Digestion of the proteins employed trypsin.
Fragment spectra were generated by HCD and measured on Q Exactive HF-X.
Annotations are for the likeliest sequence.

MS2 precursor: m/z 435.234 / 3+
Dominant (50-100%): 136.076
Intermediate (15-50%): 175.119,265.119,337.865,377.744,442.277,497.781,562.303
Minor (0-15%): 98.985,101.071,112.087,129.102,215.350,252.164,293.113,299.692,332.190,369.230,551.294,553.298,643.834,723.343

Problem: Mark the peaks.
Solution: Q immonium at 101.071, R-NH3 immonium at 112.087, Y immonium at 136.076, y1 at 175.119, a2 at 265.119, b2 at 293.113, y5(2+) at 299.692, y8(3+) at 337.865, y6-NH3(2+) at 369.230, y6(2+) at 377.744, y4 at 442.277, y8-NH3(2+) at 497.781, y9-NH3(2+) at 562.303

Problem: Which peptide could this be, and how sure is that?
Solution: YEQERRPAVR 99%